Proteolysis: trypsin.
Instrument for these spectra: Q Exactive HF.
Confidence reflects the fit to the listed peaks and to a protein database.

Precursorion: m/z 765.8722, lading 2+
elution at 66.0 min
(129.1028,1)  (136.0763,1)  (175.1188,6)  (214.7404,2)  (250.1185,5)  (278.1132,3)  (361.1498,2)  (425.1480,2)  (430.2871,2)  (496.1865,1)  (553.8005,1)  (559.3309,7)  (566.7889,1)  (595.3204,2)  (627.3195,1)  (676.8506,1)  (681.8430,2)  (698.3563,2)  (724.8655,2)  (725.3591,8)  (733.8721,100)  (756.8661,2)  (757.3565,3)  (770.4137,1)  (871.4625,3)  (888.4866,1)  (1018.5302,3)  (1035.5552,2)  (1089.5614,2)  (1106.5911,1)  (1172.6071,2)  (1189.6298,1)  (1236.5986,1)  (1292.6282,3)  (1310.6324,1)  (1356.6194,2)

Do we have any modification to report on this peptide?
Yes, it bears oxidation on M3.

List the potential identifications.
* NYM(+15.99)AFTLDEVRR, almost certain

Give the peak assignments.
136.0763 -> immonium Y; 175.1188 -> y1; 250.1185 -> a2; 278.1132 -> b2; 361.1498 -> b3-CH4SO; 425.1480 -> b3; 430.2871 -> y3; 496.1865 -> b4; 553.8005 -> y9++; 559.3309 -> y4; 595.3204 -> y10-CH4SO++; 627.3195 -> y10++; 733.8721 -> parent-CH4SO++; 756.8661 -> parent-H2O++; 757.3565 -> parent-NH3++; 770.4137 -> y6-NH3; 871.4625 -> y7-NH3; 888.4866 -> y7; 1018.5302 -> y8-NH3; 1035.5552 -> y8; 1089.5614 -> y9-NH3; 1106.5911 -> y9; 1189.6298 -> y10-CH4SO; 1236.5986 -> y10-NH3; 1292.6282 -> b11-CH4SO; 1356.6194 -> b11

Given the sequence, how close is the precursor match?
+0.1 ppm, based on a calculated m/z of 765.8721.

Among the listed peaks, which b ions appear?
b2, b3, b4 and b11.

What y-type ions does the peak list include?
y1, y3, y4, y7, y8, y9 and y10.